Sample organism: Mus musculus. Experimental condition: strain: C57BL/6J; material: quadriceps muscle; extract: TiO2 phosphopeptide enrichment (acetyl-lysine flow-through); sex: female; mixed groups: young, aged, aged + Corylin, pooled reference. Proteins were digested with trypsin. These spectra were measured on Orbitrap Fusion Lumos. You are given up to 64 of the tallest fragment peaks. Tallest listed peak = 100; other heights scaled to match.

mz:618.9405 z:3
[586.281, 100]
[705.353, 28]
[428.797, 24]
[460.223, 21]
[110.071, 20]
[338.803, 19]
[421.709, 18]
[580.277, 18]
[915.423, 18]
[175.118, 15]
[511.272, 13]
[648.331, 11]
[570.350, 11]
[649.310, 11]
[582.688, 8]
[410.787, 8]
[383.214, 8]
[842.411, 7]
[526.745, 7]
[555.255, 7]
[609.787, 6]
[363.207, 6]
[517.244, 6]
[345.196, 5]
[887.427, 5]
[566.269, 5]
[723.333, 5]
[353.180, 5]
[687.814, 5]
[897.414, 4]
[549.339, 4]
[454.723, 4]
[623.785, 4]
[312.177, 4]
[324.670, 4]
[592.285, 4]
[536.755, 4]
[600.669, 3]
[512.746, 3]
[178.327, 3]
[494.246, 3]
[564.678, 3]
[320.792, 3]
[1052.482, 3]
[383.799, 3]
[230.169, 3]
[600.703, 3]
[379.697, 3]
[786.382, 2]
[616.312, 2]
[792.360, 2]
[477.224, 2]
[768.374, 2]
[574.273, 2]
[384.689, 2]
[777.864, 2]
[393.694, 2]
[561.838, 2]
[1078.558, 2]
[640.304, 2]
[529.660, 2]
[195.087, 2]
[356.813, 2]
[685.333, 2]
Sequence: [TMT6plex]-DDGVS[Phospho]TEHGHQAHR (strong, 95%)
Modifications: a TMT 6/10/11-plex tag on the N-terminus and phosphorylation on S5
Molecular formula: C69[13C]4H113N25[15N]O29P
Intensity explained: 66%
Backbone bonds with an ion: 12 of 13
Protein match: Histidine-rich calcium-binding protein (Hrc, Q9WVE4)
Protein positions: 224-237
Fragment annotation: 586.28 = precursor-H3PO4^3, 705.35 = y6, 460.22 = b2, 110.07 = imm(H), 421.71 = y7^2, 915.42 = b7-H3PO4, 175.12 = y1, 511.27 = y4, 648.33 = y5, 649.31 = y12-H3PO4^2, 383.21 = y3, 842.41 = y7, 526.75 = b8-H3PO4^2, 555.26 = b9-H3PO4^2, 517.24 = b3, 345.20 = b1, 723.33 = b12-H3PO4^2, 353.18 = y6^2, 687.81 = b11-H3PO4^2, 623.79 = b10-H3PO4^2, 312.18 = y2, 324.67 = y5^2, 536.76 = y9^2, 494.25 = y4-NH3, 1052.48 = b8-H3PO4, 230.17 = tag ion, 786.38 = b6-H3PO4, 616.31 = b4, 477.22 = y8-H2O^2, 195.09 = int HG, 685.33 = b5-H3PO4